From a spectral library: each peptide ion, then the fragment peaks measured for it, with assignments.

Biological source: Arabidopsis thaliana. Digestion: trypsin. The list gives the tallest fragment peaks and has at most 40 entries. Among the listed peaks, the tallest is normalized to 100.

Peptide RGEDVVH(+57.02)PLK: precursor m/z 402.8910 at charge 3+
```text
147.1123 [39.0] y1
167.0921 [100.0]
175.1185 [44.6]
183.1486 [16.4]
187.1434 [26.5]
201.1226 [14.7]
252.1079 [15.1]
260.1956 [18.3] y2
276.1682 [10.1] y4^2
288.2035 [12.3]
294.1549 [18.9] VH(+57.02) internal
315.1680 [10.2]
316.1494 [11.5]
357.2480 [25.1] y3
357.6712 [18.3]
358.1181 [19.0]
358.1674 [11.6]
366.6736 [14.7]
381.1500 [19.0]
396.2147 [11.8]
396.5515 [14.2]
419.2389 [24.0]
425.7118 [76.0] b7^2
458.1994 [96.5] b4
473.2314 [23.9]
474.7375 [12.1]
487.2382 [19.0]
494.2383 [22.0]
516.7849 [18.8]
530.7776 [12.1] b9^2
533.3167 [16.7] y4-H2O
548.2812 [15.4]
551.3290 [11.7] y4
557.2681 [44.3] b5
568.2708 [15.4]
574.3530 [10.1]
591.3089 [38.0]
628.3422 [24.2] a6
656.3356 [65.1] b6
661.3622 [11.5]
```
Reliability: 0.90